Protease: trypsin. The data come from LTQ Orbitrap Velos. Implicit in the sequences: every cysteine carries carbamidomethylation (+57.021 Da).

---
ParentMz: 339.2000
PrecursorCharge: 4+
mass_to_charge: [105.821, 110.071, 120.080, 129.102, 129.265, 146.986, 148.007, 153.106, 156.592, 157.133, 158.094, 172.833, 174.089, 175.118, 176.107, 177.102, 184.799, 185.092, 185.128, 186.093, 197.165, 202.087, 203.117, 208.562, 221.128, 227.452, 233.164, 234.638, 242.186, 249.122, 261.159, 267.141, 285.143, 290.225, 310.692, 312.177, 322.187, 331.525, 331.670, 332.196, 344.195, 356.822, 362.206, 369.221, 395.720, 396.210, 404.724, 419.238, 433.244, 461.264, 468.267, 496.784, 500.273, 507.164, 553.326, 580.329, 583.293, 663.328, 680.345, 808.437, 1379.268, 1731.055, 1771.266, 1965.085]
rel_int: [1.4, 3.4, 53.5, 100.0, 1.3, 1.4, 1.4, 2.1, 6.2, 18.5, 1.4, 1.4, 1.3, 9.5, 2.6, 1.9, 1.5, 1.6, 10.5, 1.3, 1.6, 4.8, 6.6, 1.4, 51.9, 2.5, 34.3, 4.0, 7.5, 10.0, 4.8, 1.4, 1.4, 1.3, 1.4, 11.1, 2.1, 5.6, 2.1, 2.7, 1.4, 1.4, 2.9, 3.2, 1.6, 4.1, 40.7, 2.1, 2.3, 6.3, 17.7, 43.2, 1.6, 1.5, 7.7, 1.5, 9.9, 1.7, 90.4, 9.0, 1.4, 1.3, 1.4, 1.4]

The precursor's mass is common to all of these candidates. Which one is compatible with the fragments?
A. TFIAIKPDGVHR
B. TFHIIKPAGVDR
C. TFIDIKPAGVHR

Option A: TFIAIKPDGVHR.

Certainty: 90%
Assignments:
175.118,y1
312.177,y2
156.592,y2^2
468.267,y4
234.638,y4^2
583.293,y5
680.345,y6
227.452,y6^3
808.437,y7
404.724,y7^2
461.264,y8^2
496.784,y9^2
331.525,y9^3
553.326,y10^2
369.221,y10^3
249.122,b2
362.206,b3
433.244,b4
158.094,y1-NH3
331.670,y6-H2O^2
395.720,y7-H2O^2
396.210,y7-NH3^2
344.195,b3-H2O
221.128,a2
157.133,internal IA-CO
185.128,internal IA
233.164,internal FI-CO
242.186,internal IK
261.159,internal FI
332.196,internal FIA
110.071,immonium H
120.080,immonium F